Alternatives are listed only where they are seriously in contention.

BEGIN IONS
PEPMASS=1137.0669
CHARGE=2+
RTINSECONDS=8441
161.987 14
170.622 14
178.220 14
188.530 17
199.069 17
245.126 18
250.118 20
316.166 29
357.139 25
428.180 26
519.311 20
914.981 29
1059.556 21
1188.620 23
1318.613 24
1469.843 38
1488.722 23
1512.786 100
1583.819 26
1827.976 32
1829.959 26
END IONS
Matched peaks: [(1512.786, "y13"), (1827.976, "y16"), (316.166, "internal-APF"), (1583.819, "y14"), (428.180, "b5-H2O"), (357.139, "b4-H2O"), (1188.620, "y10"), (1059.556, "y9"), (245.126, "internal-PF"), (199.069, "b2-H2O")]
Assignment: DTGTAPFAPNLEEINNILESK, probability 0.90
PTMs: none
Elemental formula: C99H157N25O36
Error: -1.3 ppm
Share of listed intensity explained: 57%
Backbone bonds with an ion: 5 of 20
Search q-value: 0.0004
Neutral mass: 2272.119 Da

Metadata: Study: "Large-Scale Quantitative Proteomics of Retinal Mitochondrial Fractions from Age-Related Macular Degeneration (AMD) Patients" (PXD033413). Sample: Homo sapiens. Experimental condition: material: retinal pigment epithelium, organelle-enriched fraction; clinical group: early AMD (Minnesota Grading System stage 2). Proteolysis was carried out with trypsin. Mass spectrometer: Orbitrap Fusion Lumos.